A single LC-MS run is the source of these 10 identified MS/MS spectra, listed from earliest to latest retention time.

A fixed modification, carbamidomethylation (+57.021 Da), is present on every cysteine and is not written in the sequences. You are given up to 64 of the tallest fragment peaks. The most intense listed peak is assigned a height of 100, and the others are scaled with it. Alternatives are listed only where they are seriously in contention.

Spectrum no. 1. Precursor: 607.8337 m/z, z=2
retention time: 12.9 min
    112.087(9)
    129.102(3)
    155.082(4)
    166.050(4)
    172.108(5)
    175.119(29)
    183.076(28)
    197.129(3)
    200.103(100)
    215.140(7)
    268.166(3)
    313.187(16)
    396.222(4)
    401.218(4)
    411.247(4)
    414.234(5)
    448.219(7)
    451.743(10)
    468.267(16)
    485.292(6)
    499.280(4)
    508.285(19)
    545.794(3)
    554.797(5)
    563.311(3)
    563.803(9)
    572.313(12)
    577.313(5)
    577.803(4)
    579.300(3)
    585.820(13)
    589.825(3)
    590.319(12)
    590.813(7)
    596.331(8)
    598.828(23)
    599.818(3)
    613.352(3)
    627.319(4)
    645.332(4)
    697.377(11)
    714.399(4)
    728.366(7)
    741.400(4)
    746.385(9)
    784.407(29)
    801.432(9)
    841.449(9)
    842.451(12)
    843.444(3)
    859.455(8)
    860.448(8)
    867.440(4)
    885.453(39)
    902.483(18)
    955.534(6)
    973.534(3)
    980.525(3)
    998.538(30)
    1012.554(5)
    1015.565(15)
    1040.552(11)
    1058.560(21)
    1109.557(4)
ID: AQLTSTQGPRR, 99%
Intensity explained: 73%; Measured neutral mass: 1213.653 Da
Peak annotations:
    112.087(9) = immonium R-17
    129.102(3) = unassigned
    155.082(4) = int(GP)
    166.050(4) = unassigned
    172.108(5) = a2
    175.119(29) = y1
    183.076(28) = b2-17
    197.129(3) = int(LT-18)
    200.103(100) = b2
    215.140(7) = int(LT)
    268.166(3) = unassigned
    313.187(16) = b3
    396.222(4) = b4-18
    401.218(4) = y7^2+
    411.247(4) = y3-17
    414.234(5) = b4
    448.219(7) = unassigned
    451.743(10) = y8^2+
    468.267(16) = y4-17
    485.292(6) = y4
    499.280(4) = y9-18^2+
    508.285(19) = y9^2+
    545.794(3) = unassigned
    554.797(5) = unassigned
    563.311(3) = y10-18^2+
    563.803(9) = y10-17^2+
    572.313(12) = y10^2+
    577.313(5) = unassigned
    577.803(4) = unassigned
    579.300(3) = unassigned
    585.820(13) = unassigned
    589.825(3) = unassigned
    590.319(12) = unassigned
    590.813(7) = unassigned
    596.331(8) = y5-17
    598.828(23) = p-18^2+
    599.818(3) = unassigned
    613.352(3) = y5
    627.319(4) = unassigned
    645.332(4) = unassigned
    697.377(11) = y6-17
    714.399(4) = y6
    728.366(7) = unassigned
    741.400(4) = unassigned
    746.385(9) = unassigned
    784.407(29) = y7-17
    801.432(9) = y7
    841.449(9) = unassigned
    842.451(12) = unassigned
    843.444(3) = unassigned
    859.455(8) = unassigned
    860.448(8) = unassigned
    867.440(4) = unassigned
    885.453(39) = y8-17
    902.483(18) = y8
    955.534(6) = unassigned
    973.534(3) = unassigned
    980.525(3) = unassigned
    998.538(30) = y9-17
    1012.554(5) = a10
    1015.565(15) = y9
    1040.552(11) = b10
    1058.560(21) = unassigned
    1109.557(4) = unassigned

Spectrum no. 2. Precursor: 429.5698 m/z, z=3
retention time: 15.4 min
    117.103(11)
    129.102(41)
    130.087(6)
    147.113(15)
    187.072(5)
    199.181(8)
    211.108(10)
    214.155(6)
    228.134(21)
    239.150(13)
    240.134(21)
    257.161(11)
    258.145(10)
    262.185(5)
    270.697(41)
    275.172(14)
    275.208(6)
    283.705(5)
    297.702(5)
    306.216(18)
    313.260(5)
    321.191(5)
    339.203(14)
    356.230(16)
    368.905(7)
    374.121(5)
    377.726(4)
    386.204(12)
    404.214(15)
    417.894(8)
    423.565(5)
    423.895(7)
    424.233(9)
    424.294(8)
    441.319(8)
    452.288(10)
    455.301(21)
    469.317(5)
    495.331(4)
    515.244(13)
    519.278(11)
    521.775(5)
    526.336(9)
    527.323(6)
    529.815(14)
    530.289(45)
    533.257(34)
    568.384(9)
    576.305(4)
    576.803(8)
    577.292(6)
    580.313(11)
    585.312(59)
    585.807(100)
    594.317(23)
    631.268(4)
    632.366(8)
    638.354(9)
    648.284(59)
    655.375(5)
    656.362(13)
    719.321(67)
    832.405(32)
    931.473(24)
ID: VQKVIADEEQK, 99%
Intensity explained: 70%; Measured neutral mass: 1285.688 Da
Peak annotations:
    117.103(11) = unassigned
    129.102(41) = y1-18
    130.087(6) = y1-17
    147.113(15) = y1
    187.072(5) = int(AD)
    199.181(8) = unassigned
    211.108(10) = b2-17
    214.155(6) = unassigned
    228.134(21) = b2
    239.150(13) = unassigned
    240.134(21) = unassigned
    257.161(11) = y2-18
    258.145(10) = y2-17
    262.185(5) = unassigned
    270.697(41) = unassigned
    275.172(14) = y2
    275.208(6) = unassigned
    283.705(5) = unassigned
    297.702(5) = unassigned
    306.216(18) = unassigned
    313.260(5) = unassigned
    321.191(5) = unassigned
    339.203(14) = b3-17
    356.230(16) = b3
    368.905(7) = unassigned
    374.121(5) = int(DEE)
    377.726(4) = b7^2+
    386.204(12) = y3-18
    404.214(15) = y3
    417.894(8) = unassigned
    423.565(5) = p-18^3+
    423.895(7) = p-17^3+
    424.233(9) = p-17^3+ iso1
    424.294(8) = unassigned
    441.319(8) = unassigned
    452.288(10) = unassigned
    455.301(21) = b4
    469.317(5) = unassigned
    495.331(4) = unassigned
    515.244(13) = y4-18
    519.278(11) = unassigned
    521.775(5) = y9-17^2+
    526.336(9) = unassigned
    527.323(6) = unassigned
    529.815(14) = unassigned
    530.289(45) = y9^2+
    533.257(34) = y4
    568.384(9) = b5
    576.305(4) = unassigned
    576.803(8) = unassigned
    577.292(6) = unassigned
    580.313(11) = unassigned
    585.312(59) = y10-18^2+
    585.807(100) = y10-17^2+
    594.317(23) = y10^2+
    631.268(4) = unassigned
    632.366(8) = unassigned
    638.354(9) = unassigned
    648.284(59) = y5
    655.375(5) = unassigned
    656.362(13) = unassigned
    719.321(67) = y6
    832.405(32) = y7
    931.473(24) = y8

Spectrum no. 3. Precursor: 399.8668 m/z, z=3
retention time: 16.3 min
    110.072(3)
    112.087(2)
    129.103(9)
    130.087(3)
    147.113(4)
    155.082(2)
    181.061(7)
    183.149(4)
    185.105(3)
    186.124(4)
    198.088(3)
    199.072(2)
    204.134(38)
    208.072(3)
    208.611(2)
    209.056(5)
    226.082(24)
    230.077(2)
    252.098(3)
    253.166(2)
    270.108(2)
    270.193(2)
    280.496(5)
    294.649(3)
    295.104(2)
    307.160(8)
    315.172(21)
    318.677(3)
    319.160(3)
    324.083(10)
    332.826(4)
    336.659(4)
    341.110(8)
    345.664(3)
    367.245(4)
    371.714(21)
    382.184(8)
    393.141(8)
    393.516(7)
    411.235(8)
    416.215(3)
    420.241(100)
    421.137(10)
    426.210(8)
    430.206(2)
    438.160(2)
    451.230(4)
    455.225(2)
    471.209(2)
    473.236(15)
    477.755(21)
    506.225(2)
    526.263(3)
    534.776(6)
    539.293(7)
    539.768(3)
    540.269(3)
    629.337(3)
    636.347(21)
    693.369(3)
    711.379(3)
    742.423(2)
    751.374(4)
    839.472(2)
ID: ENDPIRGPDGK, 99%
Intensity explained: 73%; Measured neutral mass: 1196.579 Da
Peak annotations:
    110.072(3) = unassigned
    112.087(2) = immonium R-17
    129.103(9) = y1-18
    130.087(3) = y1-17
    147.113(4) = y1
    155.082(2) = int(GP)
    181.061(7) = unassigned
    183.149(4) = unassigned
    185.105(3) = unassigned
    186.124(4) = y2-18
    198.088(3) = unassigned
    199.072(2) = unassigned
    204.134(38) = y2
    208.072(3) = unassigned
    208.611(2) = y4^2+
    209.056(5) = unassigned
    226.082(24) = b2-18
    230.077(2) = int(ND)
    252.098(3) = unassigned
    253.166(2) = unassigned
    270.108(2) = int(GPD)
    270.193(2) = int(IR)
    280.496(5) = y8^3+
    294.649(3) = unassigned
    295.104(2) = unassigned
    307.160(8) = unassigned
    315.172(21) = y6^2+
    318.677(3) = unassigned
    319.160(3) = y3
    324.083(10) = unassigned
    332.826(4) = unassigned
    336.659(4) = unassigned
    341.110(8) = b3-18
    345.664(3) = unassigned
    367.245(4) = int(PIR)
    371.714(21) = y7^2+
    382.184(8) = unassigned
    393.141(8) = unassigned
    393.516(7) = unassigned
    411.235(8) = y8-18^2+
    416.215(3) = y4
    420.241(100) = y8^2+
    421.137(10) = unassigned
    426.210(8) = int(RGPD)
    430.206(2) = unassigned
    438.160(2) = b4-18
    451.230(4) = unassigned
    455.225(2) = y5-18
    471.209(2) = unassigned
    473.236(15) = y5
    477.755(21) = y9^2+
    506.225(2) = unassigned
    526.263(3) = y10-17^2+
    534.776(6) = y10^2+
    539.293(7) = unassigned
    539.768(3) = unassigned
    540.269(3) = unassigned
    629.337(3) = y6
    636.347(21) = int(PIRGPD)
    693.369(3) = unassigned
    711.379(3) = unassigned
    742.423(2) = y7
    751.374(4) = unassigned
    839.472(2) = y8

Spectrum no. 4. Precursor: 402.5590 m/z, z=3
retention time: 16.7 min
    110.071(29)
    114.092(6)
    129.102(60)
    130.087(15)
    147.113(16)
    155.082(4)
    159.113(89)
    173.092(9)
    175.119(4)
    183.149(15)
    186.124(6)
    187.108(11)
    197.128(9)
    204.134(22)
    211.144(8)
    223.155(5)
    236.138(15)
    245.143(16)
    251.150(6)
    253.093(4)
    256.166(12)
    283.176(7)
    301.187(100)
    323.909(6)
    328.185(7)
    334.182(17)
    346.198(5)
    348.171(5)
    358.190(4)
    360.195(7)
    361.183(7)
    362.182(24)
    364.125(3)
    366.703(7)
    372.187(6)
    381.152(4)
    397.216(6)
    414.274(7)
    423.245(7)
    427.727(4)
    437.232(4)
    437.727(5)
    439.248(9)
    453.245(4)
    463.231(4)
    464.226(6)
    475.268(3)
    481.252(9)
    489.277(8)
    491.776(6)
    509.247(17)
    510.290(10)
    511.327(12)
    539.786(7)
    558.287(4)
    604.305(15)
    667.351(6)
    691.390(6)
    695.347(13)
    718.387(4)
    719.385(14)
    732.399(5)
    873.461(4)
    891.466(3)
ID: SVKQDHPLPGK, 99%
Intensity explained: 65%; Measured neutral mass: 1204.655 Da
Peak annotations:
    110.071(29) = immonium H
    114.092(6) = unassigned
    129.102(60) = y1-18
    130.087(15) = y1-17
    147.113(16) = y1
    155.082(4) = int(PG)
    159.113(89) = a2
    173.092(9) = unassigned
    175.119(4) = unassigned
    183.149(15) = int(PL-28)
    186.124(6) = y2-18
    187.108(11) = b2
    197.128(9) = unassigned
    204.134(22) = y2
    211.144(8) = int(PL)
    223.155(5) = unassigned
    236.138(15) = unassigned
    245.143(16) = unassigned
    251.150(6) = unassigned
    253.093(4) = int(DH)
    256.166(12) = y5^2+
    283.176(7) = y3-18
    301.187(100) = y3
    323.909(6) = unassigned
    328.185(7) = unassigned
    334.182(17) = unassigned
    346.198(5) = unassigned
    348.171(5) = unassigned
    358.190(4) = unassigned
    360.195(7) = unassigned
    361.183(7) = unassigned
    362.182(24) = unassigned
    364.125(3) = unassigned
    366.703(7) = unassigned
    372.187(6) = int(KQD)
    381.152(4) = int(QDH)
    397.216(6) = unassigned
    414.274(7) = y4
    423.245(7) = unassigned
    427.727(4) = unassigned
    437.232(4) = y8-18^2+
    437.727(5) = y8-17^2+
    439.248(9) = unassigned
    453.245(4) = b8^2+
    463.231(4) = int(DHPL)
    464.226(6) = unassigned
    475.268(3) = unassigned
    481.252(9) = unassigned
    489.277(8) = unassigned
    491.776(6) = unassigned
    509.247(17) = int(KQDH)
    510.290(10) = y9^2+
    511.327(12) = y5
    539.786(7) = unassigned
    558.287(4) = b5
    604.305(15) = unassigned
    667.351(6) = a6
    691.390(6) = unassigned
    695.347(13) = b6
    718.387(4) = unassigned
    719.385(14) = unassigned
    732.399(5) = unassigned
    873.461(4) = y8-18
    891.466(3) = y8

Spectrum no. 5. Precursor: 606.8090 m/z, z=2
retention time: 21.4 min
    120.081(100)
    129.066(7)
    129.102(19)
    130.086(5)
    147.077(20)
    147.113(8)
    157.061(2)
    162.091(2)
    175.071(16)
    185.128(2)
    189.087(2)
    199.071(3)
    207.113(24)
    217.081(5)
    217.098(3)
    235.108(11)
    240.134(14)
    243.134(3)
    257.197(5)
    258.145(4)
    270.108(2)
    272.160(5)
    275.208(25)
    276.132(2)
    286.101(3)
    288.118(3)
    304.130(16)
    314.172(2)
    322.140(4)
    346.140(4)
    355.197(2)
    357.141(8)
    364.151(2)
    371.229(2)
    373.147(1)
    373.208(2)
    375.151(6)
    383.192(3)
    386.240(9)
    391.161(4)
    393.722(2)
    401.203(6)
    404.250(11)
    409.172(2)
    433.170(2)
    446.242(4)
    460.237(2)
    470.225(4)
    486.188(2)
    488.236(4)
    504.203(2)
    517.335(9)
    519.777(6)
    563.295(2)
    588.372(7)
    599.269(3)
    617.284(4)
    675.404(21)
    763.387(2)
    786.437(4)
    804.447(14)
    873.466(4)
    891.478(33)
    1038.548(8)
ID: SSFSESALEKK, 99%
Intensity explained: 90%; Measured neutral mass: 1211.603 Da
Peak annotations:
    120.081(100) = immonium F
    129.066(7) = unassigned
    129.102(19) = y1-18
    130.086(5) = y1-17
    147.077(20) = a2
    147.113(8) = y1
    157.061(2) = b2-18
    162.091(2) = unassigned
    175.071(16) = b2
    185.128(2) = int(AL)
    189.087(2) = int(SE-28)
    199.071(3) = int(SE-18)
    207.113(24) = int(SF-28)
    217.081(5) = int(SE)
    217.098(3) = int(SF-18)
    235.108(11) = int(SF)
    240.134(14) = int(EK-18)
    243.134(3) = int(LE)
    257.197(5) = y2-18
    258.145(4) = int(EK)
    270.108(2) = int(ESA-18)
    272.160(5) = int(SAL)
    275.208(25) = y2
    276.132(2) = unassigned
    286.101(3) = unassigned
    288.118(3) = int(ESA)
    304.130(16) = b3-18
    314.172(2) = int(ALE)
    322.140(4) = b3
    346.140(4) = int(FSE-18)
    355.197(2) = unassigned
    357.141(8) = unassigned
    364.151(2) = int(FSE)
    371.229(2) = int(LEK)
    373.147(1) = unassigned
    373.208(2) = unassigned
    375.151(6) = int(SESA)
    383.192(3) = unassigned
    386.240(9) = y3-18
    391.161(4) = b4-18
    393.722(2) = y7-18^2+
    401.203(6) = int(ESAL)
    404.250(11) = y3
    409.172(2) = b4
    433.170(2) = unassigned
    446.242(4) = y8^2+
    460.237(2) = unassigned
    470.225(4) = unassigned
    486.188(2) = unassigned
    488.236(4) = unassigned
    504.203(2) = unassigned
    517.335(9) = y4
    519.777(6) = y9^2+
    563.295(2) = y10^2+
    588.372(7) = y5
    599.269(3) = unassigned
    617.284(4) = unassigned
    675.404(21) = y6
    763.387(2) = unassigned
    786.437(4) = y7-18
    804.447(14) = y7
    873.466(4) = y8-18
    891.478(33) = y8
    1038.548(8) = y9

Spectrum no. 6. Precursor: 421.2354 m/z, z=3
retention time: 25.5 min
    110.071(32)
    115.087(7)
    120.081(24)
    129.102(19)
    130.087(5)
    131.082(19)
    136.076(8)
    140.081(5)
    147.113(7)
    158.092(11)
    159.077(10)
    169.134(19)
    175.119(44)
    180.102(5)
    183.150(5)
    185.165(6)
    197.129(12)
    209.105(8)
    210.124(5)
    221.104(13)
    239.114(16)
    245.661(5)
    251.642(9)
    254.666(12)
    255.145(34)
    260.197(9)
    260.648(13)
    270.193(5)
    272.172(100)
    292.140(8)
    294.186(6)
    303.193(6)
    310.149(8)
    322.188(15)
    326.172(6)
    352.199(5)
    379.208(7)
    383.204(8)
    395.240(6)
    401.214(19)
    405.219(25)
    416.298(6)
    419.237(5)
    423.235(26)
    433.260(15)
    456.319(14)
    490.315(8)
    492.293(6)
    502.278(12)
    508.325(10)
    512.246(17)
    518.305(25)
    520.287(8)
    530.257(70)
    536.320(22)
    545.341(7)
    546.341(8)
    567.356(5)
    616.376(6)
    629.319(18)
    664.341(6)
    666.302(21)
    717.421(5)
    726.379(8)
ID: LAHTLPVEEPR, 99%
Intensity explained: 61%; Measured neutral mass: 1260.684 Da
Peak annotations:
    110.071(32) = immonium H
    115.087(7) = unassigned
    120.081(24) = unassigned
    129.102(19) = unassigned
    130.087(5) = unassigned
    131.082(19) = unassigned
    136.076(8) = unassigned
    140.081(5) = unassigned
    147.113(7) = unassigned
    158.092(11) = y1-17
    159.077(10) = unassigned
    169.134(19) = int(PV-28)
    175.119(44) = y1
    180.102(5) = unassigned
    183.150(5) = unassigned
    185.165(6) = unassigned
    197.129(12) = int(PV)
    209.105(8) = int(AH)
    210.124(5) = unassigned
    221.104(13) = int(HT-18)
    239.114(16) = int(HT)
    245.661(5) = unassigned
    251.642(9) = unassigned
    254.666(12) = unassigned
    255.145(34) = y2-17
    260.197(9) = unassigned
    260.648(13) = unassigned
    270.193(5) = unassigned
    272.172(100) = y2
    292.140(8) = int(AHT-18)
    294.186(6) = unassigned
    303.193(6) = unassigned
    310.149(8) = int(AHT)
    322.188(15) = b3
    326.172(6) = int(PVE)
    352.199(5) = int(HTL)
    379.208(7) = unassigned
    383.204(8) = y3-18
    395.240(6) = a4
    401.214(19) = y3
    405.219(25) = unassigned
    416.298(6) = unassigned
    419.237(5) = unassigned
    423.235(26) = b4
    433.260(15) = unassigned
    456.319(14) = unassigned
    490.315(8) = unassigned
    492.293(6) = unassigned
    502.278(12) = unassigned
    508.325(10) = a5
    512.246(17) = y4-18
    518.305(25) = b5-18
    520.287(8) = unassigned
    530.257(70) = y4
    536.320(22) = b5
    545.341(7) = unassigned
    546.341(8) = unassigned
    567.356(5) = unassigned
    616.376(6) = unassigned
    629.319(18) = y5
    664.341(6) = unassigned
    666.302(21) = unassigned
    717.421(5) = unassigned
    726.379(8) = y6

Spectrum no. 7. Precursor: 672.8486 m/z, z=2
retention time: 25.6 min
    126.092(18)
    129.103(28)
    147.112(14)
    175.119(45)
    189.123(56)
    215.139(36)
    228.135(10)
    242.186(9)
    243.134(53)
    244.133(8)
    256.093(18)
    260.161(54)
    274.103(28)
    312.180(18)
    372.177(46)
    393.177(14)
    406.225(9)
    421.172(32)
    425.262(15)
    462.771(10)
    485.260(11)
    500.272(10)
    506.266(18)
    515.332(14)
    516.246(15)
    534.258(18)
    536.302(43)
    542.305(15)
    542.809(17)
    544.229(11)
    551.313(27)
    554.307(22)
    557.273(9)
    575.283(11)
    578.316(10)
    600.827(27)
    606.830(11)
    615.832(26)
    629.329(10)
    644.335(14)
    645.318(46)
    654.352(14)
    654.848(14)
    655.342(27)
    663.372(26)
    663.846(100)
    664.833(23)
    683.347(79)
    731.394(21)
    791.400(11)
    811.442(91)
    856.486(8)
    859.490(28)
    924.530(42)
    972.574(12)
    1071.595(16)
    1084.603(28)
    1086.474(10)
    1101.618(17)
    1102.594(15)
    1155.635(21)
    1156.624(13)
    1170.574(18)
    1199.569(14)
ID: GSEFLKEELHR, 99%
Intensity explained: 57%; Measured neutral mass: 1343.683 Da
Peak annotations:
    126.092(18) = unassigned
    129.103(28) = unassigned
    147.112(14) = unassigned
    175.119(45) = y1
    189.123(56) = unassigned
    215.139(36) = int(EL-28)
    228.135(10) = unassigned
    242.186(9) = int(LK)
    243.134(53) = int(EL)
    244.133(8) = unassigned
    256.093(18) = b3-18
    260.161(54) = unassigned
    274.103(28) = b3
    312.180(18) = y2
    372.177(46) = int(EEL)
    393.177(14) = a4
    406.225(9) = y6^2+
    421.172(32) = b4
    425.262(15) = y3
    462.771(10) = y7^2+
    485.260(11) = unassigned
    500.272(10) = int(LKEE)
    506.266(18) = unassigned
    515.332(14) = unassigned
    516.246(15) = b5-18
    534.258(18) = b5
    536.302(43) = y8^2+
    542.305(15) = unassigned
    542.809(17) = unassigned
    544.229(11) = unassigned
    551.313(27) = unassigned
    554.307(22) = y4
    557.273(9) = unassigned
    575.283(11) = unassigned
    578.316(10) = unassigned
    600.827(27) = y9^2+
    606.830(11) = unassigned
    615.832(26) = unassigned
    629.329(10) = unassigned
    644.335(14) = y10^2+
    645.318(46) = b6-17
    654.352(14) = unassigned
    654.848(14) = unassigned
    655.342(27) = unassigned
    663.372(26) = unassigned
    663.846(100) = p-18^2+
    664.833(23) = unassigned
    683.347(79) = y5
    731.394(21) = unassigned
    791.400(11) = b7
    811.442(91) = y6
    856.486(8) = unassigned
    859.490(28) = unassigned
    924.530(42) = y7
    972.574(12) = unassigned
    1071.595(16) = y8
    1084.603(28) = unassigned
    1086.474(10) = unassigned
    1101.618(17) = unassigned
    1102.594(15) = unassigned
    1155.635(21) = unassigned
    1156.624(13) = unassigned
    1170.574(18) = b10
    1199.569(14) = unassigned

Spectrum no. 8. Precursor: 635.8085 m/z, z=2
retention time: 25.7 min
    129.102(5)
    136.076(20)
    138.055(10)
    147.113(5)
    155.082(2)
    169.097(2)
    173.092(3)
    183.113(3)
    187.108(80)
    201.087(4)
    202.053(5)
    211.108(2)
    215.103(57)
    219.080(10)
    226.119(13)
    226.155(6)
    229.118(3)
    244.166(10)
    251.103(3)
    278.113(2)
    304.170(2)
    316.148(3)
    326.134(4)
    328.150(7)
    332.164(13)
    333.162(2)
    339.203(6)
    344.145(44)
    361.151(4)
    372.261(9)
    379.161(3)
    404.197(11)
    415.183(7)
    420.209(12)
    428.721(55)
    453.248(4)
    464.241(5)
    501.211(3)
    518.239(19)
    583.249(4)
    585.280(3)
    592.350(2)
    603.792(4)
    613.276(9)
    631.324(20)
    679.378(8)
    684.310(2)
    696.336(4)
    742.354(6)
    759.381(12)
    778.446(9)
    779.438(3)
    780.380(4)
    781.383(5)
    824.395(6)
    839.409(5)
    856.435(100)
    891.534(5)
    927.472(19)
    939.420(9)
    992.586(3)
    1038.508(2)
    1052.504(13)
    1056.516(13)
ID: DVEAPQINCPK, 99%
Intensity explained: 75%; Measured neutral mass: 1269.602 Da
Peak annotations:
    129.102(5) = y1-18
    136.076(20) = unassigned
    138.055(10) = unassigned
    147.113(5) = y1
    155.082(2) = unassigned
    169.097(2) = int(AP)
    173.092(3) = int(EA-28)
    183.113(3) = unassigned
    187.108(80) = a2
    201.087(4) = int(EA)
    202.053(5) = unassigned
    211.108(2) = int(VE-18)
    215.103(57) = b2
    219.080(10) = unassigned
    226.119(13) = int(PQ)
    226.155(6) = y2-18
    229.118(3) = int(VE)
    244.166(10) = y2
    251.103(3) = unassigned
    278.113(2) = unassigned
    304.170(2) = unassigned
    316.148(3) = a3
    326.134(4) = b3-18
    328.150(7) = unassigned
    332.164(13) = unassigned
    333.162(2) = unassigned
    339.203(6) = int(PQI)
    344.145(44) = b3
    361.151(4) = unassigned
    372.261(9) = unassigned
    379.161(3) = unassigned
    404.197(11) = y3
    415.183(7) = b4
    420.209(12) = y7-17^2+
    428.721(55) = y7^2+
    453.248(4) = int(PQIN)
    464.241(5) = y8^2+
    501.211(3) = y4-17
    518.239(19) = y4
    583.249(4) = unassigned
    585.280(3) = unassigned
    592.350(2) = unassigned
    603.792(4) = unassigned
    613.276(9) = int(PQINC)
    631.324(20) = y5
    679.378(8) = unassigned
    684.310(2) = unassigned
    696.336(4) = unassigned
    742.354(6) = y6-17
    759.381(12) = y6
    778.446(9) = unassigned
    779.438(3) = unassigned
    780.380(4) = unassigned
    781.383(5) = unassigned
    824.395(6) = unassigned
    839.409(5) = y7-17
    856.435(100) = y7
    891.534(5) = unassigned
    927.472(19) = y8
    939.420(9) = unassigned
    992.586(3) = unassigned
    1038.508(2) = y9-18
    1052.504(13) = unassigned
    1056.516(13) = y9

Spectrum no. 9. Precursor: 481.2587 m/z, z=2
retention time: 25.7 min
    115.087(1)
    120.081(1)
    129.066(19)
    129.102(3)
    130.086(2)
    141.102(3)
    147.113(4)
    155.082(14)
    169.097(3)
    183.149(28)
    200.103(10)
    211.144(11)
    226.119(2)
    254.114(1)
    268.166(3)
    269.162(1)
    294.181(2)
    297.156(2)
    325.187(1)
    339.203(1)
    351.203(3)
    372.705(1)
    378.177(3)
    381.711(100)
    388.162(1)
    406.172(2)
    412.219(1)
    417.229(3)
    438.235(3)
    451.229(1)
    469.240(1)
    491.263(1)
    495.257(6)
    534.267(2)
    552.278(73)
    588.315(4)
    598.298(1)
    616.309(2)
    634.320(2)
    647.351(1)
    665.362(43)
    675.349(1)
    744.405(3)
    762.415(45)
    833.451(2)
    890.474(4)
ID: AGAPLGGSGFK, 99%
Intensity explained: 91%; Measured neutral mass: 960.503 Da
Peak annotations:
    115.087(1) = unassigned
    120.081(1) = immonium F
    129.066(19) = b2
    129.102(3) = y1-18
    130.086(2) = y1-17
    141.102(3) = int(AP-28)
    147.113(4) = y1
    155.082(14) = unassigned
    169.097(3) = int(AP)
    183.149(28) = int(PL-28)
    200.103(10) = b3
    211.144(11) = int(PL)
    226.119(2) = int(GAP)
    254.114(1) = unassigned
    268.166(3) = int(PLG)
    269.162(1) = a4
    294.181(2) = y2
    297.156(2) = b4
    325.187(1) = int(PLGG)
    339.203(1) = int(GAPL)
    351.203(3) = y3
    372.705(1) = y8-18^2+
    378.177(3) = unassigned
    381.711(100) = y8^2+
    388.162(1) = unassigned
    406.172(2) = unassigned
    412.219(1) = int(PLGGS)
    417.229(3) = y9^2+
    438.235(3) = y4
    451.229(1) = unassigned
    469.240(1) = int(PLGGSG)
    491.263(1) = unassigned
    495.257(6) = y5
    534.267(2) = y6-18
    552.278(73) = y6
    588.315(4) = unassigned
    598.298(1) = unassigned
    616.309(2) = unassigned
    634.320(2) = unassigned
    647.351(1) = y7-18
    665.362(43) = y7
    675.349(1) = unassigned
    744.405(3) = y8-18
    762.415(45) = y8
    833.451(2) = y9
    890.474(4) = y10

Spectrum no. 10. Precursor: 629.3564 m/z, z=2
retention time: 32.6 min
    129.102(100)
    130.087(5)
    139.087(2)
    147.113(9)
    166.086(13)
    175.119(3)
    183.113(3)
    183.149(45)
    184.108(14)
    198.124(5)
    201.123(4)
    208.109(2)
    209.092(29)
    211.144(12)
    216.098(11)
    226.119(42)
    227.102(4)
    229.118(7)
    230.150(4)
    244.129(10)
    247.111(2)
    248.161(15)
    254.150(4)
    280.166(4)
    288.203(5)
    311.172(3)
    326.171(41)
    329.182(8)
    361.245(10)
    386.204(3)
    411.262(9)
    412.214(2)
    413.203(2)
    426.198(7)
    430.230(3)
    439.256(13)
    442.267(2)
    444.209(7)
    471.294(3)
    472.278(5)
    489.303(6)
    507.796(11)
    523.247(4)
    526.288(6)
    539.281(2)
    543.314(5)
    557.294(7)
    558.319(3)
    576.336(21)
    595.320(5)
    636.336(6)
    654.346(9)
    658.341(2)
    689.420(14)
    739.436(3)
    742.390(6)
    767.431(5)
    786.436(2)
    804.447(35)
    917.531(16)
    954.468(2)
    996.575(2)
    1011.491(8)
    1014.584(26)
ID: DKPIDISQLTK, 99%
Intensity explained: 64%; Measured neutral mass: 1256.698 Da
Peak annotations:
    129.102(100) = y1-18
    130.087(5) = y1-17
    139.087(2) = unassigned
    147.113(9) = y1
    166.086(13) = unassigned
    175.119(3) = unassigned
    183.113(3) = unassigned
    183.149(45) = unassigned
    184.108(14) = unassigned
    198.124(5) = unassigned
    201.123(4) = unassigned
    208.109(2) = unassigned
    209.092(29) = unassigned
    211.144(12) = unassigned
    216.098(11) = unassigned
    226.119(42) = b2-18
    227.102(4) = b2-17
    229.118(7) = unassigned
    230.150(4) = y2-18
    244.129(10) = b2
    247.111(2) = unassigned
    248.161(15) = y2
    254.150(4) = unassigned
    280.166(4) = unassigned
    288.203(5) = unassigned
    311.172(3) = int(ISQ-18)
    326.171(41) = int(PID)
    329.182(8) = int(ISQ)
    361.245(10) = y3
    386.204(3) = unassigned
    411.262(9) = unassigned
    412.214(2) = unassigned
    413.203(2) = unassigned
    426.198(7) = unassigned
    430.230(3) = int(SQLT)
    439.256(13) = int(PIDI)
    442.267(2) = int(ISQL)
    444.209(7) = int(DISQ)
    471.294(3) = y4-18
    472.278(5) = y4-17
    489.303(6) = y4
    507.796(11) = y9^2+
    523.247(4) = unassigned
    526.288(6) = int(PIDIS)
    539.281(2) = unassigned
    543.314(5) = unassigned
    557.294(7) = unassigned
    558.319(3) = y5-18
    576.336(21) = y5
    595.320(5) = unassigned
    636.336(6) = unassigned
    654.346(9) = int(PIDISQ)
    658.341(2) = unassigned
    689.420(14) = y6
    739.436(3) = unassigned
    742.390(6) = unassigned
    767.431(5) = unassigned
    786.436(2) = y7-18
    804.447(35) = y7
    917.531(16) = y8
    954.468(2) = unassigned
    996.575(2) = y9-18
    1011.491(8) = unassigned
    1014.584(26) = y9

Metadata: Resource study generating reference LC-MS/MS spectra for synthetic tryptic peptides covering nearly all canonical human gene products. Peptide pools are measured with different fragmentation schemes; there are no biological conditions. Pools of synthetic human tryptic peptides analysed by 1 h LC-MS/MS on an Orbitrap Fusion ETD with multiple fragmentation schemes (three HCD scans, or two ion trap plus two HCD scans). Precursors were fragmented using HCD. These are synthetic peptides, not a digest.